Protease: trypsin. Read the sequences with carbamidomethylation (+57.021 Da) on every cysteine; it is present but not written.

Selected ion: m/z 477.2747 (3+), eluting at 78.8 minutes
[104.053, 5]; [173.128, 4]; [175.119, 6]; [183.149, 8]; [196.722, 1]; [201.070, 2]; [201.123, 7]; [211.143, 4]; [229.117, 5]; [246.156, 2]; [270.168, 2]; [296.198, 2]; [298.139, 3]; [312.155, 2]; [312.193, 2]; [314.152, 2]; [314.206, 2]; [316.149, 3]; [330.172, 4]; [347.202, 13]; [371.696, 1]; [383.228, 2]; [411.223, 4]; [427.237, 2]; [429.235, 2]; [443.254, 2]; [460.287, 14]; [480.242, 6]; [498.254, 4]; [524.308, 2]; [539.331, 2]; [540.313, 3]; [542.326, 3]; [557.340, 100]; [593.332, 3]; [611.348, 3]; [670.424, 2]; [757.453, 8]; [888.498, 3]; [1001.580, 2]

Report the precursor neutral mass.
1428.802 Da, the result of (m/z minus 1.00728) times 3.

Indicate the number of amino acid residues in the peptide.
A total of 13 residues.

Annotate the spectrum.
y5 (557.340), y4 (460.287), y3 (347.202), y7 (757.453), internal LP-CO (183.149), a2 (201.123), y1 (175.119), b2 (229.117), immonium M (104.053), b4-H2O (411.223), internal LP (211.143), y3-NH3 (330.172), y5-NH3 (540.313), b3-H2O (298.139), y8 (888.498), b3 (316.149), b5 (542.326), b4 (429.235), b5-H2O (524.308), internal SIL (314.206), internal PLTA (383.228), internal SIL-H2O (296.198), y6 (670.424), y4-NH3 (443.254), y5-H2O++ (270.168), internal PLT (312.193), y9 (1001.580), y5-H2O (539.331), y2 (246.156)

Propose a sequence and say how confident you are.
VESILMSLPLTAR
Probability correct: 0.99
Next best: nothing close

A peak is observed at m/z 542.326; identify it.
m/z 542.326 is due to b5, that is, the first 5 residues (VESIL), charge 1+.